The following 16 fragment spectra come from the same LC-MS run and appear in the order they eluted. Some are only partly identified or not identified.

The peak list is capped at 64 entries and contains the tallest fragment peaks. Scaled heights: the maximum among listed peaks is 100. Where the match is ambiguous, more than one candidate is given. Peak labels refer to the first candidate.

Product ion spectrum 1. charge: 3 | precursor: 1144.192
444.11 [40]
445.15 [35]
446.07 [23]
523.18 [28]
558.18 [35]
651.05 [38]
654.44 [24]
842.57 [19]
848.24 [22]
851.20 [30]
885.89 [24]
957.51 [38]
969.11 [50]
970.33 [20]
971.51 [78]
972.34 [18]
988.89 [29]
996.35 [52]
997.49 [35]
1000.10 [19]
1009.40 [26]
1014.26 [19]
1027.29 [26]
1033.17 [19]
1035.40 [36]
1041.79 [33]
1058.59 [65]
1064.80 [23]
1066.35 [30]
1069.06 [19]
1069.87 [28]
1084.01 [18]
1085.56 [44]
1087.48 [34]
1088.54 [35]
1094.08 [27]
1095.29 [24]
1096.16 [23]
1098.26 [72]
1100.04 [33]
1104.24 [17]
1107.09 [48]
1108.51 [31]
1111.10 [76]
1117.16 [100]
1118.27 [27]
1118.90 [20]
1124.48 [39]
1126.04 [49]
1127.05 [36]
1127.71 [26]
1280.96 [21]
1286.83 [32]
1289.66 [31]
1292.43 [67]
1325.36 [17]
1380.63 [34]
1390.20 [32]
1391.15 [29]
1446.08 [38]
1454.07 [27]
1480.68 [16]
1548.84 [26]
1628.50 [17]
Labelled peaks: 523.18 (y5); 651.05 (y7 +GA); 851.20 (y9 +SL); 1014.26 (y10 +Y); 1069.87 (y20^2+); 848.24 (b7); 1292.43 (b12); 1480.68 (b14 +TS); 1094.08 (b20^2+); 1390.20 (b25^2+); 1454.07 (b27^2+ +GA); 1280.96 (b23-H2O^2+); 1628.50 (b31^2+ or y31-H2O^2+)
Candidates:
* RQESEAFSQASATSYQ[+0.9840]QQASQTYSLGASSSSR via the M+1 peak (35%)
* RQESEAFSQASATSYQQQASQ[+0.9840]TYSLGASSSSR via the M+1 peak (15%)
* anything else (50%)

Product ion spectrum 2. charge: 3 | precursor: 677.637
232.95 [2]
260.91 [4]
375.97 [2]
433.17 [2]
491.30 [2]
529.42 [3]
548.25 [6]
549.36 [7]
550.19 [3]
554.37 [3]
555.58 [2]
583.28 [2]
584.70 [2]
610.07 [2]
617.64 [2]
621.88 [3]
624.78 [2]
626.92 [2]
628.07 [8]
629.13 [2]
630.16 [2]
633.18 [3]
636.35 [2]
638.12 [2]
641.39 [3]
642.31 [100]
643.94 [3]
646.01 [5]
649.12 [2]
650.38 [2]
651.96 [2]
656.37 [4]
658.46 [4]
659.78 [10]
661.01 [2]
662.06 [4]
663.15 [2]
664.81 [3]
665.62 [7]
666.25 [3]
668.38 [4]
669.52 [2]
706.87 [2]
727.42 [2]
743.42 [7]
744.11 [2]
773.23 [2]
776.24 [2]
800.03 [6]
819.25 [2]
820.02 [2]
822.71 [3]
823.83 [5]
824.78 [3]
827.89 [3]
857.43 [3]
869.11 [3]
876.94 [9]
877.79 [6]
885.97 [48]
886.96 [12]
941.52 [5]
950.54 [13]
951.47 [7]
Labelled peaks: 491.30 (y8^2+); 743.42 (y12^2+); 800.03 (y13^2+ +L); 857.43 (y14^2+ +D); 885.97 (y15^2+ +G); 950.54 (y16^2+ +E); 433.17 (b4); 876.94 (y15-H2O^2+)
Candidates:
* MEGDLN[+0.9840]EMEIQLNHSNR (40%)
* MEGDLNEMEIQLNHSN[+0.9840]R (30%)
* MEGDLNEMEIQLN[+0.9840]HSNR (20%)
* MEGDLNEMEIQ[+0.9840]LNHSNR (5%)

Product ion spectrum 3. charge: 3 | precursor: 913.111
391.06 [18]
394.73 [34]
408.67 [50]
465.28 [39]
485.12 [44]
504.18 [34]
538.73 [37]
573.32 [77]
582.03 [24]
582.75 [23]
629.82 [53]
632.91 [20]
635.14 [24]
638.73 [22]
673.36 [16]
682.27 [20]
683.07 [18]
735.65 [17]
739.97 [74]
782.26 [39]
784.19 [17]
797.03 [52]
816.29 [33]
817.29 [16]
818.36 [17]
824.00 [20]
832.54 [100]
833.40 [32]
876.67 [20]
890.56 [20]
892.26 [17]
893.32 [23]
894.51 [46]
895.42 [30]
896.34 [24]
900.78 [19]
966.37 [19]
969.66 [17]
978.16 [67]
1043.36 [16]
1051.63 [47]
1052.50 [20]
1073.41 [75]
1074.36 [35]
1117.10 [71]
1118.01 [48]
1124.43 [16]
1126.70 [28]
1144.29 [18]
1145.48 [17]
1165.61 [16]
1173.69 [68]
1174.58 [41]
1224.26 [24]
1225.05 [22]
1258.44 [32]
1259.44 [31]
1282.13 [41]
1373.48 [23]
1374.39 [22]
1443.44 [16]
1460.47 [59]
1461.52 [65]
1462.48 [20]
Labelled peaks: 391.06 (y3 +TDR); 504.18 (y4 +L); 635.14 (y5 +M); 782.26 (y6 +F); 1073.41 (y8 +YQ); 1144.29 (y9 +A); 1258.44 (y10 +N); 1373.48 (y11 +D); 1460.47 (y12 +S); 1126.70 (y19^2+); 485.12 (b4); 816.29 (b7 +PPH); 408.67 (b7^2+); 465.28 (b8^2+ +I); 538.73 (b9^2+ +F); 582.75 (b10^2+ +S); 638.73 (b11^2+ +I); 682.27 (b12^2+ +S); 739.97 (b13^2+ +D); 797.03 (b14^2+ +N); 832.54 (b15^2+ +A); 978.16 (b17^2+ +YQ); 1051.63 (b18^2+ +F); 1117.10 (b19^2+ +M); 1173.69 (b20^2+ +L); 1224.26 (b21^2+ +T); 892.26 (y7-H2O); 893.32 (y7-NH3); 673.36 (b12-H2O^2+); 629.82 (y10^2+ or b11-H2O^2+); 817.29 (b7 iso1); 1074.36 (y8 iso1); 1259.44 (y10 iso1); 1374.39 (y11 iso1); 1461.52 (y12 iso1)
Candidates:
* RQEAPPHIFSISDNAYQFMLTDR via the M+1 peak (90%)
Formula: C121H182N34O37S
Explained intensity: 65%
Bond coverage: 15 of 22

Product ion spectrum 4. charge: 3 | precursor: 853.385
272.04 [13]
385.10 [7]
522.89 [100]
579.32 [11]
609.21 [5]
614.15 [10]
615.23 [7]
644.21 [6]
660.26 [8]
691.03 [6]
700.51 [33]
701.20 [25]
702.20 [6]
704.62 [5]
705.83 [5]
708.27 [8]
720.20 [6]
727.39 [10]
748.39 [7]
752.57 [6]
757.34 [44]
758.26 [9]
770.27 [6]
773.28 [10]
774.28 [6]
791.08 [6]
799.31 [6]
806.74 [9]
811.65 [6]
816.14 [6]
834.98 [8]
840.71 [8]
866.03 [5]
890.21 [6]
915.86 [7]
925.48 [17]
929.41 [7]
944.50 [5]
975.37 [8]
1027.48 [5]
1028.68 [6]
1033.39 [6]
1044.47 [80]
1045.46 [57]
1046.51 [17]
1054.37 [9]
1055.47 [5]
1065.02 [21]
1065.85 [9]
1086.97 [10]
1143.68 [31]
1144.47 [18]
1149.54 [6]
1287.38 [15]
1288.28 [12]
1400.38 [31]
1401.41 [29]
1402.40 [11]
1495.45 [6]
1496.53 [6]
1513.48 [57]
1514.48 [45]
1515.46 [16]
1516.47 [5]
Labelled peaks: 609.21 (y5); 708.27 (y6 +V); 1054.37 (y9 +FQA); 929.41 (y16^2+); 700.51 (b6); 975.37 (b8 +DC[+57.0215]); 752.57 (b13^2+); 925.48 (b16^2+ +FQA); 1149.54 (b20^2+); 1055.47 (y9 iso1)
Candidates:
* EEAQEIDC[+57.0215]NDEAVFQAVDFSLK via the M+1 peak (55%)
* anything else (45%)

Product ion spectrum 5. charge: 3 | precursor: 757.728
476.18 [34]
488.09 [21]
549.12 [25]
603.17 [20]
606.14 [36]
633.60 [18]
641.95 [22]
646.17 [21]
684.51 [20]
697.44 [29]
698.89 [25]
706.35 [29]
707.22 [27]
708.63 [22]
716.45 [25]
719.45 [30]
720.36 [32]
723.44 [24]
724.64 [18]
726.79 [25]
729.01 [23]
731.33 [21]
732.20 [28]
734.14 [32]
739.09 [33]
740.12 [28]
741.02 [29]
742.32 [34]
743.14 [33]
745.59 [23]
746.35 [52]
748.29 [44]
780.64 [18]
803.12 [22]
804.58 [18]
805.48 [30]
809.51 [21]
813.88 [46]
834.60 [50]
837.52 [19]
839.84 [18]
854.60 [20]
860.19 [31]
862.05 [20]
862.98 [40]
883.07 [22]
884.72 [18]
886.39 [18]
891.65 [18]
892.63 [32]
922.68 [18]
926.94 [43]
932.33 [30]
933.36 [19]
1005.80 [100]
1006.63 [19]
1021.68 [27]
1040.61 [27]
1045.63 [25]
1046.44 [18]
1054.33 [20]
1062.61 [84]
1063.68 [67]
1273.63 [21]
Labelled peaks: 488.09 (y4); 603.17 (y5 +D); 732.20 (y6 +E); 860.19 (y7 +Q); 708.63 (y12^2+); 1040.61 (b10); 641.95 (b12^2+ +LE); 834.60 (b15^2+ +QQE); 891.65 (b16^2+ +D); 1005.80 (b18^2+ +NI); 1062.61 (b19^2+ +N)
Candidates:
* KTPMGIILDALEQQEDNINK via the M+1 peak (90%)
Formula: C97H164N26O34S
Explained intensity: 23%
Bond coverage: 9 of 19

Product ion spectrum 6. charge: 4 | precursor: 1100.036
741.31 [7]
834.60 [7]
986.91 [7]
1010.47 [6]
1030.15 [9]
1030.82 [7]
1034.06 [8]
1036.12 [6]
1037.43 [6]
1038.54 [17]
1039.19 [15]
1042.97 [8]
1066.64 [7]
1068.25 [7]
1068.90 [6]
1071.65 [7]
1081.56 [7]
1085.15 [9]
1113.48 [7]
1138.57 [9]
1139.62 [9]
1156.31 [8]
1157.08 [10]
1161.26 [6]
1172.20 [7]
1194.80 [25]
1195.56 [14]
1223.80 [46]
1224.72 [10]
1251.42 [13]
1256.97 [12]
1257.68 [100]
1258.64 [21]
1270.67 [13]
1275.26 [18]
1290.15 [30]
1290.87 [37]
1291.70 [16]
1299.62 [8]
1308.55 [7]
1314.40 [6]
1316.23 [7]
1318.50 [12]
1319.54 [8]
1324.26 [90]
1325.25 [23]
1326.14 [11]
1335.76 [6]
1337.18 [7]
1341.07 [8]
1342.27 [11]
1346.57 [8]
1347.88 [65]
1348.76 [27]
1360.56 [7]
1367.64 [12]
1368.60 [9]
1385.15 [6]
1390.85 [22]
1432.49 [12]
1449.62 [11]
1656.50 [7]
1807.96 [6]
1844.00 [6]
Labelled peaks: 1138.57 (y10); 1275.26 (y22^2+); 1367.64 (y24^2+ +GQ); 1449.62 (y25^2+ +Y); 1656.50 (y29^2+); 1223.80 (y32^3+ +SNR); 1257.68 (y33^3+ +T); 1290.15 (y34^3+ +V); 1324.26 (y35^3+ +T); 1347.88 (y36^3+ +A); 1270.67 (b34^3+); 1335.76 (b13-NH3); 1039.19 (b19-H2O^2+); 1194.80 (y31^3+ or y21^2+)
Candidates:
* LNQATVTSNRPGLFYGQC[+57.0215]SEIC[+57.0215]GSN[+0.9840]HSFMPIVLEMVPLK via the M+1 peak (30%)
* anything else (70%)

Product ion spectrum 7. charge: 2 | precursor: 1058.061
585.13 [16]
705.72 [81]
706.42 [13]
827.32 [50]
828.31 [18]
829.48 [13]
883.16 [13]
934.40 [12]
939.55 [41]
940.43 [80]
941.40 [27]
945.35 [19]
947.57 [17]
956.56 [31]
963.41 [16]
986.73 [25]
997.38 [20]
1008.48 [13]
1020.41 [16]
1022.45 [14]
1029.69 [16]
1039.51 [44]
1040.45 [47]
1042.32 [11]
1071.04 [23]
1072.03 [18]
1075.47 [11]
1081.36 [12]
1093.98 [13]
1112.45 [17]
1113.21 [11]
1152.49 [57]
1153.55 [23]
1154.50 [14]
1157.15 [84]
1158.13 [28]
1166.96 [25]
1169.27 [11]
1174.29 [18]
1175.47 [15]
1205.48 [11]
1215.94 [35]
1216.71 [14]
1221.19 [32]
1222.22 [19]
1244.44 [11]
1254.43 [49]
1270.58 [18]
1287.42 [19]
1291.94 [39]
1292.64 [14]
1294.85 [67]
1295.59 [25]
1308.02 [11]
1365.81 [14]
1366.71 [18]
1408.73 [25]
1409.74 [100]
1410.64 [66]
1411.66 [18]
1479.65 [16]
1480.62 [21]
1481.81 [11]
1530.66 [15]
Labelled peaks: 585.13 (y6); 827.32 (y8 +EL); 940.43 (y9 +I); 1039.51 (y10 +V); 1152.49 (y11 +L); 1365.81 (y13 +NV); 1479.65 (y14 +N); 883.16 (y17^2+ +N[+0.9840]GL); 956.56 (y18^2+ +F); 1075.47 (b10); 1174.29 (b11 +V); 1287.42 (b12 +I); 1022.45 (y10-NH3); 945.35 (b9-NH3); 1270.58 (b12-NH3); 934.40 (a9); 828.31 (y8 iso1); 941.40 (y9 iso1); 1153.55 (y11 iso1); 1175.47 (b11 iso1)
Candidates:
* SDFN[+0.9840]GLNNVLVIELGGNPLK via the M+1 peak (65%)
* anything else (35%)

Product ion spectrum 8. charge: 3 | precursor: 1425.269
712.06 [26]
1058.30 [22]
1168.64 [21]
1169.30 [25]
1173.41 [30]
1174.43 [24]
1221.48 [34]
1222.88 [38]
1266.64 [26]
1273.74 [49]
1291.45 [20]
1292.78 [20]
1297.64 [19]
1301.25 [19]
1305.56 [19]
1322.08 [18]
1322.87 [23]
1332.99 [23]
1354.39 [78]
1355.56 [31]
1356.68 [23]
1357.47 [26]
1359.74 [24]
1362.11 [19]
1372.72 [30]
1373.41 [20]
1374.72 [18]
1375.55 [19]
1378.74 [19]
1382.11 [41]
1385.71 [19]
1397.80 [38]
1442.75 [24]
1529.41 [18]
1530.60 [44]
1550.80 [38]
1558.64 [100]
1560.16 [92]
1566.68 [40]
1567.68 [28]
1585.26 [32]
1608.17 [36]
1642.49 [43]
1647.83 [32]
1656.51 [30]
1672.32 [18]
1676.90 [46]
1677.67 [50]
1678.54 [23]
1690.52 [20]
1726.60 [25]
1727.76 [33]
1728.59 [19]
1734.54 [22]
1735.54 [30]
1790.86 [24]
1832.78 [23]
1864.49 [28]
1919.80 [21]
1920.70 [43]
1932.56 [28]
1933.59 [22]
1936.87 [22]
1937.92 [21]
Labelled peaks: 1058.30 (y9); 1173.41 (y10 +D); 1529.41 (y13 +DLQ); 1932.56 (y17); 1168.64 (y20^2+ +C[+57.0215]DQ); 1273.74 (y22^2+ +PI); 1642.49 (y28^2+); 1734.54 (y30^2+ +LA); 1790.86 (y31^2+ +L); 1864.49 (y32^2+ +F); 1382.11 (y36^3+); 1727.76 (b15); 1292.78 (b23^2+); 1372.72 (b24^2+ +C[+57.0215]); 1550.80 (b27^2+ +DLQ); 1608.17 (b28^2+ +D); 1672.32 (b29^2+ +Q); 1920.70 (b33^2+); 1174.43 (y10 iso1); 1728.59 (b15 iso1); 1933.59 (y17 iso1)
Candidates:
* EGVMEFLLAN[+0.9840]HPLDC[+57.0215]PIC[+57.0215]DQGGEC[+57.0215]DLQDQSMMFGSDR via the M+1 peak (55%)
* EGVMEFLLANHPLDC[+57.0215]PIC[+57.0215]DQGGEC[+57.0215]DLQ[+0.9840]DQSMMFGSDR via the M+1 peak (30%)

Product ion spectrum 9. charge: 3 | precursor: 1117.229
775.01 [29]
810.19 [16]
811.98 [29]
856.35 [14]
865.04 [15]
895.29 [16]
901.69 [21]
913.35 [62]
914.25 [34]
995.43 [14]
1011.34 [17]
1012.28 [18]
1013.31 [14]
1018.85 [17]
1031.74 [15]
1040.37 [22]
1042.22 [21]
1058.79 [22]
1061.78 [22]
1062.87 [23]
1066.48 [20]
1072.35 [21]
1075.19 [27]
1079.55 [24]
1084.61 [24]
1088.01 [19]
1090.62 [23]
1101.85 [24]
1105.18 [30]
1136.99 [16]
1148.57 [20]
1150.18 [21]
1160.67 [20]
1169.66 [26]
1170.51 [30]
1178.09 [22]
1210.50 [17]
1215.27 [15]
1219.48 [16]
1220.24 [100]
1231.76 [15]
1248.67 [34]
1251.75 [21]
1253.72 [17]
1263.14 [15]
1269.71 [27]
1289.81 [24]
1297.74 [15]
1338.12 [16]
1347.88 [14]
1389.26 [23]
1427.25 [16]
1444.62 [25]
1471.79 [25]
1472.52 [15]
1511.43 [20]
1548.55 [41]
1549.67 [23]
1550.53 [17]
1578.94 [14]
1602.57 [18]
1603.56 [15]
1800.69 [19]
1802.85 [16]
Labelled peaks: none
Candidates: not identified

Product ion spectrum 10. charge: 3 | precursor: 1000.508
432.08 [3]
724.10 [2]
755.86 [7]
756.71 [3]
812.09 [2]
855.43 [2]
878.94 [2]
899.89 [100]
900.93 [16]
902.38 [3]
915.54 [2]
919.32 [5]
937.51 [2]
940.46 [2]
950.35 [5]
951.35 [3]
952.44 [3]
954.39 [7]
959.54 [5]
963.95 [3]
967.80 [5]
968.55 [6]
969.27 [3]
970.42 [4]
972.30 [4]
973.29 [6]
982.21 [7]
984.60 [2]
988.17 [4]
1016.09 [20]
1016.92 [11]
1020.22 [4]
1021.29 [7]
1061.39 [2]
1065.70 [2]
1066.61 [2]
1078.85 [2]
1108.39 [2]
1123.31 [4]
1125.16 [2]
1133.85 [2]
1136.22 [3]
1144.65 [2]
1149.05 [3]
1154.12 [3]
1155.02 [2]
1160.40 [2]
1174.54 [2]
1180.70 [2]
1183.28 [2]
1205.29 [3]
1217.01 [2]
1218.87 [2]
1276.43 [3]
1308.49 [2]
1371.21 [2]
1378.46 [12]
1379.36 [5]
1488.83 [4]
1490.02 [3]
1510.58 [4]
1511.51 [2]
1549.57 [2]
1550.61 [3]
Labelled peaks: 1066.61 (y9); 1510.58 (y13); 1016.09 (y19^2+); 1123.31 (y21^2+ +DV); 968.55 (b9); 1488.83 (b15); 1490.02 (b15 iso1); 1511.51 (y13 iso1)
Candidates:
* TIIVDVLDVPGPVGIPFLSDNLTNDSC[+57.0215]K via the M+1 peak (25%)
* TIIVDVLDVPGPVGIPFLSDN[+0.9840]LTNDSC[+57.0215]K (15%)
* TIIVDVLDVPGPVGIPFLSDNLTN[+0.9840]DSC[+57.0215]K (5%)
* anything else (55%)

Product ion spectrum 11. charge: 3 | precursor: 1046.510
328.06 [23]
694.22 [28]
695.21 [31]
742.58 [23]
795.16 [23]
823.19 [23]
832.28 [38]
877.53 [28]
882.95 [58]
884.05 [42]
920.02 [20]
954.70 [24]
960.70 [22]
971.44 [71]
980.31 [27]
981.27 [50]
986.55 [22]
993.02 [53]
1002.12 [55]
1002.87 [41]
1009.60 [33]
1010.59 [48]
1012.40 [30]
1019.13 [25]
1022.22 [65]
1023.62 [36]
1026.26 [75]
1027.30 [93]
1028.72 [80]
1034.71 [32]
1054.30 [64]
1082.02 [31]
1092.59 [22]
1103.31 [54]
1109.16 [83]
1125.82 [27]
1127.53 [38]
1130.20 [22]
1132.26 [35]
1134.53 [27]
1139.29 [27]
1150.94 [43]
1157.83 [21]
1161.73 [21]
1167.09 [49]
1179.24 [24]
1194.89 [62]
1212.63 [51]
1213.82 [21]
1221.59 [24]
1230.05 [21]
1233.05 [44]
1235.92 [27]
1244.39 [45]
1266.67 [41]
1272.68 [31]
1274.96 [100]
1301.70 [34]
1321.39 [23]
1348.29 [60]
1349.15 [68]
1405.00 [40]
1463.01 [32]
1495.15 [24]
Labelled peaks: none
Candidates: unassigned

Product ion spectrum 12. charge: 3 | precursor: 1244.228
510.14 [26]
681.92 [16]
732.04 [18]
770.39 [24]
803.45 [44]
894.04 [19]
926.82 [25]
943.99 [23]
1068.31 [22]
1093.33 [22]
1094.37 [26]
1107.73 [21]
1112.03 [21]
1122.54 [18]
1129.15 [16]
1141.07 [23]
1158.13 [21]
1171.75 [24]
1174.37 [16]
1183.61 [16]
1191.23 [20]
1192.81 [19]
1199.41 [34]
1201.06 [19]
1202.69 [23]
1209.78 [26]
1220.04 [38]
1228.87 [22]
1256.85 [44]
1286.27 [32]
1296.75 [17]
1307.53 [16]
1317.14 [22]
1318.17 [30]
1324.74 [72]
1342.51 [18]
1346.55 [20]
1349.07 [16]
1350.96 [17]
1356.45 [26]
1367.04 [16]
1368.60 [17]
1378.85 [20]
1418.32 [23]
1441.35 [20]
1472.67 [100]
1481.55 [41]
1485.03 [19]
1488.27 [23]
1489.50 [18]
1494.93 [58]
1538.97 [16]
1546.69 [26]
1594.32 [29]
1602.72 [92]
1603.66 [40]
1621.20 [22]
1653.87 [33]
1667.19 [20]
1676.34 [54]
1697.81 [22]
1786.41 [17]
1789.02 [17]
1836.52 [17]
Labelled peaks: 510.14 (y4); 770.39 (y6 +FI); 1346.55 (y11); 1546.69 (y13 +EA); 1356.45 (y24^2+); 1441.35 (y26^2+ +IG); 1494.93 (b15); 1192.81 (b23^2+); 1296.75 (y23-H2O^2+); 1183.61 (b23-H2O^2+)
Candidates:
* FMLN[+0.9840]GALTIGTMDGANVEM[+15.9949]AEEAGEENFFIFGMR via the M+1 peak (25%)
* FMLN[+0.9840]GALTIGTMDGAN[+0.9840]VEM[+15.9949]AEEAGEENFFIFGMR (5%)
* FMLN[+0.9840]GALTIGTM[+15.9949]DGAN[+0.9840]VEMAEEAGEENFFIFGMR (5%)
* FMLNGALTIGTMDGAN[+0.9840]VEM[+15.9949]AEEAGEENFFIFGMR via the M+1 peak (5%)
* anything else (60%)

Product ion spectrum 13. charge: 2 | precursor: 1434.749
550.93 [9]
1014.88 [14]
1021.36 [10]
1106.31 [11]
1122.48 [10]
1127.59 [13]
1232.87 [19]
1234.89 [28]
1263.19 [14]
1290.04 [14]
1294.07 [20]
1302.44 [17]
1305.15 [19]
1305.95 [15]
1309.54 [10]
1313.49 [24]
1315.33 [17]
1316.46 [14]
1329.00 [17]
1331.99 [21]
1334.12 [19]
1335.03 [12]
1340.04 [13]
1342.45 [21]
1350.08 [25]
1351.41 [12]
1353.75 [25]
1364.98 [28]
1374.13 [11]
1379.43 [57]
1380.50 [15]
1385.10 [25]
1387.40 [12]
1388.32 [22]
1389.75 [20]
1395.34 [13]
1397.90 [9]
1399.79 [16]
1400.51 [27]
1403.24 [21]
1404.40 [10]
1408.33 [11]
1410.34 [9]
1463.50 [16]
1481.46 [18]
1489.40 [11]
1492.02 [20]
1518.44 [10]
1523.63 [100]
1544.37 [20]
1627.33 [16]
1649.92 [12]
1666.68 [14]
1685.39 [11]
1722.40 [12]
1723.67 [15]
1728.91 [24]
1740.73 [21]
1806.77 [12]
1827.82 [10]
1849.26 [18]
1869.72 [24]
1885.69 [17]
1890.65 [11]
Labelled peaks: 1106.31 (y9); 1379.43 (y12 +GSE); 1740.73 (y15 +LFT); 1869.72 (y16 +E); 1313.49 (y23^2+); 1127.59 (b10); 1890.65 (b17); 1463.50 (y13-NH3); 1723.67 (y15-NH3); 1380.50 (y12 iso1)
Candidates:
* LQPNLYVVAELFTGSEELDNIFVTR via the M+1 peak (35%)
* anything else (65%)

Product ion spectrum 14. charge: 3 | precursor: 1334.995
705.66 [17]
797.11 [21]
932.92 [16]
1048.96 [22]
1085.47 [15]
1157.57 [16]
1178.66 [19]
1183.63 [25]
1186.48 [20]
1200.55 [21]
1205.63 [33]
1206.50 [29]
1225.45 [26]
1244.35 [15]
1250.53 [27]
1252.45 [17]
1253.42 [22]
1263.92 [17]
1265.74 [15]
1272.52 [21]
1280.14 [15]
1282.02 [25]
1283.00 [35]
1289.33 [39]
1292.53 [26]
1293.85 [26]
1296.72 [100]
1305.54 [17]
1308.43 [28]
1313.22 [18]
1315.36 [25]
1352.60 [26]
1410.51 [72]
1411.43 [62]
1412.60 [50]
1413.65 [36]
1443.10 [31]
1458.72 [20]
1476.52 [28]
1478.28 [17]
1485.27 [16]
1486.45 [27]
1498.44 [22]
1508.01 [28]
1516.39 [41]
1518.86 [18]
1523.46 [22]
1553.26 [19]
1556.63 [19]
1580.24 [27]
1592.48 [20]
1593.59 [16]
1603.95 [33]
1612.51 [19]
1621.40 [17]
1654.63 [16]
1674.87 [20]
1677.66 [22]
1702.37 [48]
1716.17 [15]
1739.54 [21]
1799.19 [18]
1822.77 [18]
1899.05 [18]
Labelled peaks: 1410.51 (y11); 1205.63 (y20^2+); 1296.72 (b24^2+); 797.11 (y6 or b15^2+); 1822.77 (b32^2+ or y15-NH3); 1411.43 (y11 iso1)
Candidates:
* YLGVSSPFLAEVLSEPWSLSTSQIPQFQIC[+57.0215]MFDPK via the M+1 peak (50%)
* anything else (50%)

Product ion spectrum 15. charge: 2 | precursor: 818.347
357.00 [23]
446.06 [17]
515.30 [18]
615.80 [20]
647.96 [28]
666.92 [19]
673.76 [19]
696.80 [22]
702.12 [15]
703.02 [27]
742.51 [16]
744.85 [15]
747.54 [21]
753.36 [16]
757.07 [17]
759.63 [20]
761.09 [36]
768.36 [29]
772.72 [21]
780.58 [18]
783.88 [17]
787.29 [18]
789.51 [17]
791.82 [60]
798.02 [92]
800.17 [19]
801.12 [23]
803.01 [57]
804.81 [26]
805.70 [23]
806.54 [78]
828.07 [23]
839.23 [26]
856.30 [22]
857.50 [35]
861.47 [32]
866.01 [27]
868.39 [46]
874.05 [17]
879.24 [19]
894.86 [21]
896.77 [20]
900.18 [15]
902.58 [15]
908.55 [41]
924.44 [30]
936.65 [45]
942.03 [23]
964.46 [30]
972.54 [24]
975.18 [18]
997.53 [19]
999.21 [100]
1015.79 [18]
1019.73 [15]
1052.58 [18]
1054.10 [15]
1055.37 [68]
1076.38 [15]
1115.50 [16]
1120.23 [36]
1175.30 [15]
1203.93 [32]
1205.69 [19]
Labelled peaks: none
Candidates: unidentified

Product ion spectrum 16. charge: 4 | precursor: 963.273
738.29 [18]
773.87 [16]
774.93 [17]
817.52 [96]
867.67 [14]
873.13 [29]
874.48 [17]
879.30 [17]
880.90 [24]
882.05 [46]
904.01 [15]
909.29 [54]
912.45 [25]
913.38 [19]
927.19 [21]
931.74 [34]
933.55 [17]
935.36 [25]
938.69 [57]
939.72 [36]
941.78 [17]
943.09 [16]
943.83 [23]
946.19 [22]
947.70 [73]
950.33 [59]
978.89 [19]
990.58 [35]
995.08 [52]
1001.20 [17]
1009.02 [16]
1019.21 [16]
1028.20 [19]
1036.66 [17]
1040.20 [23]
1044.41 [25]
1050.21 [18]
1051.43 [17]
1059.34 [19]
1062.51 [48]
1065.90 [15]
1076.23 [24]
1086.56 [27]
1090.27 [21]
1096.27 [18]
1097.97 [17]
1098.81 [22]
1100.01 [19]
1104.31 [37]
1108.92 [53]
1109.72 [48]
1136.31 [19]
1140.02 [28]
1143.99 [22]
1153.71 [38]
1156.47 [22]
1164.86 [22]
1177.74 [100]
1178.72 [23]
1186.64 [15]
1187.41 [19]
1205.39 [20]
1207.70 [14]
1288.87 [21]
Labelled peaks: 938.69 (y16^2+); 995.08 (y17^2+ +L); 1096.27 (y19^2+ +CV); 1177.74 (y20^2+ +Y); 931.74 (b17^2+); 912.45 (b9-NH3); 882.05 (b16^2+ or y15^2+); 1108.92 (b20^2+ or y9); 913.38 (b9-NH3 iso1)
Candidates:
* LDRLEASSGILEVLYCVLIESPEVLNIIQENHIK (90%)
Formula: C172H285N43O54S
Explained intensity: 22%
Bond coverage: 4 of 33
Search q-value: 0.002

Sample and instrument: The digestion used trypsin. Fragment ions were generated by CID. Low-resolution MS/MS; allow 0.5 m/z on fragment masses.